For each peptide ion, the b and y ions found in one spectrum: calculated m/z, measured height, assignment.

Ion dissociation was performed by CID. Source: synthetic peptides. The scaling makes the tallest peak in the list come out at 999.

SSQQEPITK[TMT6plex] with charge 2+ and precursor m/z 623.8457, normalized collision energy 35
pk 344.234 20 "y4^2+" | pk 376.276 120 "y1" | pk 431.188 70 "b4" | pk 472.784 30 "y6^2+" | pk 477.323 140 "y2" | pk 536.814 100 "y7^2+"
pk 560.231 599 "b5" | pk 580.330 50 "y8^2+" | pk 590.407 20 "y3" | pk 687.460 999 "y4" | pk 770.368 70 "b7" | pk 816.503 130 "y5"
pk 871.416 70 "b8" | pk 944.561 60 "y6"

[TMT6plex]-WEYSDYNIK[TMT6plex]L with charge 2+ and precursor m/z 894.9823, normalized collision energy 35
pk 416.250 130 "b1" | pk 489.360 220 "y2" | pk 541.308 10 "y7^2+" | pk 545.292 330 "b2" | pk 602.444 90 "y3" | pk 708.355 130 "b3"
pk 716.487 90 "y4" | pk 795.387 80 "b4" | pk 829.435 999 "b9^2+" | pk 879.550 659 "y5" | pk 910.414 669 "b5" | pk 994.577 100 "y6"
pk 1073.478 70 "b6" | pk 1081.609 220 "y7" | pk 1187.521 150 "b7" | pk 1244.672 290 "y8" | pk 1300.605 170 "b8" | pk 1373.715 200 "y9"

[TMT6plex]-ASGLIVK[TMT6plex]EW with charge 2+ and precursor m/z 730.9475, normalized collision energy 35
pk 301.207 110 "b1" | pk 388.239 80 "b2" | pk 445.261 120 "b3" | pk 558.345 330 "b4" | pk 564.381 599 "b7^2+" | pk 580.847 10 "y8^2+"
pk 628.903 999 "b8^2+" | pk 671.429 350 "b5" | pk 691.398 260 "y3" | pk 770.497 220 "b6" | pk 790.466 320 "y4" | pk 903.550 230 "y5"
pk 1016.634 60 "y6" | pk 1073.656 130 "y7" | pk 1160.688 240 "y8"